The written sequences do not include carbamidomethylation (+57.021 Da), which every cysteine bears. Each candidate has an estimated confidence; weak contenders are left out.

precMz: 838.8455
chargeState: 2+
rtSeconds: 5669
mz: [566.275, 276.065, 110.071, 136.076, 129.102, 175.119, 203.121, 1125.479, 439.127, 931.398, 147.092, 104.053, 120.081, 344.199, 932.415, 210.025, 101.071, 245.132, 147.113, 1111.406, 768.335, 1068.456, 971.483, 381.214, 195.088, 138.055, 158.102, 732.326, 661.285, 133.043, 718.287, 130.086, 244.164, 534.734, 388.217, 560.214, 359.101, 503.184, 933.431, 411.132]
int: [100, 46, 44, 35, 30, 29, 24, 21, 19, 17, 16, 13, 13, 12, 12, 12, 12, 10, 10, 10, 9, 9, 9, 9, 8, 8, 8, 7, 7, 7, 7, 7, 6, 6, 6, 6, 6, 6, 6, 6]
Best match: CN(+0.98)YLGHYSDPMYR (confidence 99%)
PTMs: deamidation on N2
Matched intensity: 61%
Cleavages seen: 8 of 12
Precursor neutral mass: 1675.676 Da
Order taken from the database: C1-N2, S8-D9, P10-Y12
Assigned peaks: 175.12 is y1 +R, 566.28 is y4 +PMY, 768.34 is y6 +SD, 931.40 is y7 +Y, 1068.46 is y8 +H, 534.73 is y8(2+), 1125.48 is y9 +G, 276.07 is b2 +CN(+0.98), 439.13 is b3 +Y, 1111.41 is b9, 133.04 is a1, 411.13 is a3, 195.09 is int. GH, 503.18 is int. HYSD, 104.05 is imm M, 110.07 is imm H, 136.08 is imm Y

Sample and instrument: Material from Homo sapiens was analysed. The digesting enzyme was trypsin. Frag. method: HCD.